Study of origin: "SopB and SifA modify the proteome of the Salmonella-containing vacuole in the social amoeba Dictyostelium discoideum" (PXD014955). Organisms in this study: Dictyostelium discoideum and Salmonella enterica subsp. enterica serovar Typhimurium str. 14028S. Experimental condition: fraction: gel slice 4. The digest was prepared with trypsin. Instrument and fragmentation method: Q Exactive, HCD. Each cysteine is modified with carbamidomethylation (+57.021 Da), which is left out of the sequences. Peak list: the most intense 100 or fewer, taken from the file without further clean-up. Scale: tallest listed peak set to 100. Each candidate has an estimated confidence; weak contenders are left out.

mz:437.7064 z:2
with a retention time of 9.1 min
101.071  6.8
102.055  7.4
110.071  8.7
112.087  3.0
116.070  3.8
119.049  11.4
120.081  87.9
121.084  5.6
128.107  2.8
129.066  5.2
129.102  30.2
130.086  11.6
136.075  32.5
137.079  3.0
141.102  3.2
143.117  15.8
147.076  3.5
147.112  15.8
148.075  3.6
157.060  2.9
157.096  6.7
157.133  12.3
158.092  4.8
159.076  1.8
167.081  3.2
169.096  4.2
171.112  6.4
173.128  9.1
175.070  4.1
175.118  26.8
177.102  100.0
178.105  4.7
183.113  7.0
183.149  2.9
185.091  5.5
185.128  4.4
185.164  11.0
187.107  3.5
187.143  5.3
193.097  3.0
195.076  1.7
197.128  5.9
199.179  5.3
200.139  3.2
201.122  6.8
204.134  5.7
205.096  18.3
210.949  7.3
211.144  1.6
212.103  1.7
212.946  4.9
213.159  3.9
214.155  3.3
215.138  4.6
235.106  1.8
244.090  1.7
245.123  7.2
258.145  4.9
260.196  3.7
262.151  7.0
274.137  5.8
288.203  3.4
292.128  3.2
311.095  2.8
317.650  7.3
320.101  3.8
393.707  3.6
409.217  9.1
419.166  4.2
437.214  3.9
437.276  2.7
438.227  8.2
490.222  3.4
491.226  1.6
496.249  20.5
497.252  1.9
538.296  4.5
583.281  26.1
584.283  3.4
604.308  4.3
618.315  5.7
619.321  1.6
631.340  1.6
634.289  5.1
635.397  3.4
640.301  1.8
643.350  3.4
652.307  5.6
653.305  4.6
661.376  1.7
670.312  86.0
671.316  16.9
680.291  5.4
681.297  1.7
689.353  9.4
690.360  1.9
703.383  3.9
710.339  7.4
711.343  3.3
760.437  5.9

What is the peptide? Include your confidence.
GFSSSFSR (prob. 0.99)

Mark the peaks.
- a2, 177.102
- imm(F), 120.081
- y6, 670.312
- y1, 175.118
- y5, 583.281
- y4, 496.249
- b2, 205.096
- y6 isotope, 671.316
- y3, 409.217
- y2-17, 245.123
- y2, 262.151
- y6-18, 652.307
- imm(F) isotope, 121.084
- y1-17, 158.092
- a2 isotope, 178.105
- y6-18 isotope, 653.305
- int. SS, 175.070
- int. SS-28, 147.076
- y5 isotope, 584.283
- b3, 292.128
- imm(R-17), 112.087
- int. SS-18, 157.060
- y4 isotope, 497.252
- int. FS, 235.106

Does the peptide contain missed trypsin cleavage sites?
Zero missed sites.